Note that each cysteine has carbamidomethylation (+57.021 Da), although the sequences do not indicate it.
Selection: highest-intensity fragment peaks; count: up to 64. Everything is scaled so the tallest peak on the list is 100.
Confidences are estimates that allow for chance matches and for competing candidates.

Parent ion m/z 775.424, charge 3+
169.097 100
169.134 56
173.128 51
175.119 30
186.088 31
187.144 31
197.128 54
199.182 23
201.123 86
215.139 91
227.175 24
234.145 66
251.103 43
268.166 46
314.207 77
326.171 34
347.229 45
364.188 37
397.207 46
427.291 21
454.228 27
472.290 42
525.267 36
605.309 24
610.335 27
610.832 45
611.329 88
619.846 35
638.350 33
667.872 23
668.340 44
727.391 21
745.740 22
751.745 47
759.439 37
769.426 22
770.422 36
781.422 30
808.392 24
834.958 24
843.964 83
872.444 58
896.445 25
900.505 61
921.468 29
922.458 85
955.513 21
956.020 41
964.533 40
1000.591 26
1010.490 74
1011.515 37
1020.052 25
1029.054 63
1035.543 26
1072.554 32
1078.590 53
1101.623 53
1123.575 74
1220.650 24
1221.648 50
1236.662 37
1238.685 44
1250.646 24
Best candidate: APVEQIFSTIHTQIANQVLSK, probability 99%
Share of listed intensity explained: 61%
Protein match: Uncharacterized protein (PSYICH_LOCUS10436, A0A9P0D2P6)
Position in protein: 217-237
Precursor neutral mass: 2323.250 Da
Residues whose order the peaks leave open: T9-I10, T12-I14, A15-V18, S20-K21
Interpreted peaks: 234.145 = y2, 347.229 = y3, 759.439 = y7, 1101.623 = y10, 1238.685 = y11, 619.846 = y11^2, 770.422 = y14^2, 843.964 = y15^2, 900.505 = y16^2, 964.533 = y17^2, 1029.054 = y18^2, 1078.590 = y19^2, 751.745 = y20^3, 169.097 = b2, 268.166 = b3, 397.207 = b4, 525.267 = b5, 638.350 = b6, 872.444 = b8, 215.139 = y4-NH3^2, 1221.648 = y11-NH3, 611.329 = y11-NH3^2, 667.872 = y12-NH3^2, 834.958 = y15-H2O^2, 956.020 = y17-NH3^2, 1020.052 = y18-H2O^2, 769.426 = precursor-H2O^3, 169.134 = int(PV-CO), 173.128 = int(LS-CO), 186.088 = int(AN), 197.128 = int(PV), 201.123 = int(LS), 326.171 = int(PVE), 454.228 = int(PVEQ)

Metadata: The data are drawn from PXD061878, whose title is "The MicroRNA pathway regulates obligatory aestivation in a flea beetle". Sample: Psylliodes chrysocephalus. Conditions of this sample: material: whole body, adult females (pool of 4). Enzyme: trypsin. Instrument: Q Exactive (fragmentation by HCD).